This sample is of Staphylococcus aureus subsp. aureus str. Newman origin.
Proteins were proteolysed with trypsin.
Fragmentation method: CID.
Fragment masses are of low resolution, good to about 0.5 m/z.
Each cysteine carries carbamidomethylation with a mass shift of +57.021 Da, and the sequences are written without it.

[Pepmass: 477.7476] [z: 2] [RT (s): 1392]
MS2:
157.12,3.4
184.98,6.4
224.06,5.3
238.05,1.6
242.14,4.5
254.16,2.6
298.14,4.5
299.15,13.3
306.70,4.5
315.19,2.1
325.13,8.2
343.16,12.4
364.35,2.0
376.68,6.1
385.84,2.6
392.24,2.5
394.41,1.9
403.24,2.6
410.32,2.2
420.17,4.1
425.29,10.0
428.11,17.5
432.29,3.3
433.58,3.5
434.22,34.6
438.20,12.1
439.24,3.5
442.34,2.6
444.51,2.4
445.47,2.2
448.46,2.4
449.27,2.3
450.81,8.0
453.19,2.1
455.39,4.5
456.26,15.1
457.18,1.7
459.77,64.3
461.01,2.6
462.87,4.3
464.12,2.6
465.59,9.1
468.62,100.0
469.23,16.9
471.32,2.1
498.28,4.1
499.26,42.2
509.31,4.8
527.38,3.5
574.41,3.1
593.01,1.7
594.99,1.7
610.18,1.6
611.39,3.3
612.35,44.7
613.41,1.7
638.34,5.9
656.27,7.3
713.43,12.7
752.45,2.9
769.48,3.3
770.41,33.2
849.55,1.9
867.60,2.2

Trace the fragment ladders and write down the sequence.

Taking the precursor at m/z 477.7476 with its charge of 2+, we get a neutral mass of 953.481 Da.

y ladder from the C-terminus, baseline water + proton = 19.018:
y ion 299.15: +280.13 = unidentified residues
y ion 428.11: +128.96 = E
y ion 499.26: +71.15 = A
y ion 612.35: +113.09 = L/I
y ion 713.43: +101.08 = T
y ion 770.41: +56.98 = G
y ion 867.60: +97.19 = P
From: last y ion; to: whole peptide (MH+); difference: 86.89 = S

From the N-terminus, the b series, with one proton (1.007) as its origin:
b ion 242.14: +241.13 = tentatively K/Q + L/I, order unknown
b ion 343.16: +101.02 = T
b ion 456.26: +113.10 = L/I
b ion 527.38: +71.12 = A
b ion 656.27: +128.89 = E
Gap between the last b ion and the whole peptide (MH+, less water): 280.21 = unidentified residues

From these steps alone: SPGTLAE{280.13}. Leu and Ile weigh the same, so both are written L.

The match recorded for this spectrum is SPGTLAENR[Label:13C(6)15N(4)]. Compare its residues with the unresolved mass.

NR[Label:13C(6)15N(4)] accounts for the 280.13 gap (calc. 280.152).
The whole peptide comes to 953.481 Da, against 953.481 measured.

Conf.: 0.99
What each peak is:
ion	m/z
prec-H2O^2	468.62
y5	612.35
y4	499.26
y8^2	434.22
y7	770.41
y3	428.11
b5	456.26
y2	299.15
y6	713.43
b4	343.16
b5-H2O	438.20
y8-H2O^2	425.29
b4-H2O	325.13
b7	656.27
b7-H2O	638.34
b3-H2O	224.06
b6-H2O	509.31
y5^2	306.70
b3	242.14
b6	527.38
b5-H2O+i	439.24
a2	157.12
y8	867.60
a4	315.19
y5+i	613.41
b5+i	457.18